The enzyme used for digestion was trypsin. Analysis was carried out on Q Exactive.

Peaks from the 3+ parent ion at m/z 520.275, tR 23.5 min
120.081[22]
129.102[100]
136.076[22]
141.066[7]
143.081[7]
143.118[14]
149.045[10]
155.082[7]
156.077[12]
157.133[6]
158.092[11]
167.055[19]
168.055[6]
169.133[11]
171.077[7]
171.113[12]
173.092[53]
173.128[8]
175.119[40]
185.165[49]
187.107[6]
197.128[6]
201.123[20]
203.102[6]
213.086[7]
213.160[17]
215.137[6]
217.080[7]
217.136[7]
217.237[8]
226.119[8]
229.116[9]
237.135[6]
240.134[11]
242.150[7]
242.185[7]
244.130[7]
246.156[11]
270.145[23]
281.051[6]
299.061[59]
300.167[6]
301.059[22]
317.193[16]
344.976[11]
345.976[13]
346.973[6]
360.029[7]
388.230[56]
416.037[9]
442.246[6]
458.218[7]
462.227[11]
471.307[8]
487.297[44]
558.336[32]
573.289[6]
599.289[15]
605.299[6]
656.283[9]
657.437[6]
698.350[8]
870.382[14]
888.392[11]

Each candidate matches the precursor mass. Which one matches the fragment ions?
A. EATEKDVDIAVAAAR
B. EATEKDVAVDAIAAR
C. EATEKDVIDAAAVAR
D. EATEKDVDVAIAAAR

A, EATEKDVDIAVAAAR.

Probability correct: 99%
Fragment matches: 175.119 (y1), 246.156 (y2), 317.193 (y3), 388.230 (y4), 487.297 (y5), 558.336 (y6), 888.392 (b8), 158.092 (y1-NH3), 300.167 (y3-NH3), 656.283 (b6-H2O), 870.382 (b8-H2O), 173.092 (a2), 242.150 (internal-AVA)